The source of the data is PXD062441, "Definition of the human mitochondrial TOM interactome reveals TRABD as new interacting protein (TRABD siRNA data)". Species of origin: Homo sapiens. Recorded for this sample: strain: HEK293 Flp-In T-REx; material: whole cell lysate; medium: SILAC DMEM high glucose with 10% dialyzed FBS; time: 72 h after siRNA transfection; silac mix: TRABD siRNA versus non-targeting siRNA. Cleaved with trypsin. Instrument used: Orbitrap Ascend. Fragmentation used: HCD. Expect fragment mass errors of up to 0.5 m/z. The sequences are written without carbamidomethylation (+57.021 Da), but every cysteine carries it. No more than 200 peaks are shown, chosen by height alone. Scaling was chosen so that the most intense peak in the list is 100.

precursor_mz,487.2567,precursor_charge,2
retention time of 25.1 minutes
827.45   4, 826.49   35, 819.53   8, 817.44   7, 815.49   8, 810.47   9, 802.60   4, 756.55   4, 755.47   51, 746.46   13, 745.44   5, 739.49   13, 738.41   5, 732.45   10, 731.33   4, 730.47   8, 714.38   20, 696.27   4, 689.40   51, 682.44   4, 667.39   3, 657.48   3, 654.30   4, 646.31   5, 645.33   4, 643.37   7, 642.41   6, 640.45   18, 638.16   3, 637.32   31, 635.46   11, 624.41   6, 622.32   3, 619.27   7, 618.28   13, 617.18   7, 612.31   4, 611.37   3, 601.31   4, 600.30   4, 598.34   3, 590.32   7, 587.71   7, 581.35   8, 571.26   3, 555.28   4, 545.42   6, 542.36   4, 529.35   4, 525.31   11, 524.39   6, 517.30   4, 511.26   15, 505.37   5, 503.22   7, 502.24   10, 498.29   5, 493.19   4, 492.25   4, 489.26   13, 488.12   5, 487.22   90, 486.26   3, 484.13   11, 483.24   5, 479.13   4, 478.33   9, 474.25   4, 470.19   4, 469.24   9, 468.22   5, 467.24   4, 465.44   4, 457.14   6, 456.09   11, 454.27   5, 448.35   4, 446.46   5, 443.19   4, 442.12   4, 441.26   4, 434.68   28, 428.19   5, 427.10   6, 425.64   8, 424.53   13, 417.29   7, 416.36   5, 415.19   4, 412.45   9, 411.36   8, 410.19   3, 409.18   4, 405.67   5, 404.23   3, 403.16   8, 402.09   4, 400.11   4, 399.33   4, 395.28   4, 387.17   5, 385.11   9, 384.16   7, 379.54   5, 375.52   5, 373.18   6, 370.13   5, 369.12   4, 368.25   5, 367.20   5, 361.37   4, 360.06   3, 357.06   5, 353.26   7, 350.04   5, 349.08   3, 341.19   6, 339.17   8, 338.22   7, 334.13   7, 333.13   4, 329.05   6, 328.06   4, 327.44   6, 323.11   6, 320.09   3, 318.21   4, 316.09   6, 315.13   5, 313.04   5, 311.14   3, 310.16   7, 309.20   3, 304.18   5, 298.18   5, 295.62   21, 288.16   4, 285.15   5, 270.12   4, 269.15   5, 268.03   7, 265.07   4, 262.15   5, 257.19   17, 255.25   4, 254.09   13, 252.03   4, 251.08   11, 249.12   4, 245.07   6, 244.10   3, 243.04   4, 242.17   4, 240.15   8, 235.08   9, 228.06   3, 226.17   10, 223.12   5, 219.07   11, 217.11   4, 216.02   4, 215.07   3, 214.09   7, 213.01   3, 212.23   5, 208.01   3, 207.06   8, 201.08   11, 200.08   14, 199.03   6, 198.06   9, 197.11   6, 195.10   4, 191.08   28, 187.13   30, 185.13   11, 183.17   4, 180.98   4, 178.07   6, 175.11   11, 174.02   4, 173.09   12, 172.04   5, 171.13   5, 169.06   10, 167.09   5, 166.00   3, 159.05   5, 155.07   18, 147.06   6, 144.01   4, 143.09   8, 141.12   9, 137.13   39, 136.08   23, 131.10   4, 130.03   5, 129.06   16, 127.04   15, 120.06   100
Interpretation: FADEGTVVK[Label:13C(6)15N(2)]
Estimated confidence: very high
Elemental formula: C37[13C]6H68N8[15N]2O15
Monoisotopic mass: 972.5008 Da
Precursor error: -2.0 ppm
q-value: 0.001
Precursor neutral mass: 972.499 Da
Residues whose order the peaks leave open: G5-T6
Fragment ions:
  155.07 y1
  254.09 y2
  353.26 y3
  511.26 y5
  640.45 y6
  755.47 y7
  826.49 y8
  219.07 b2
  334.13 b3
  137.13 y1-H2O
  502.24 b5-H2O
  191.08 a2
  478.33 p-H2O++
  756.55 y7 isotope
  827.45 y8 isotope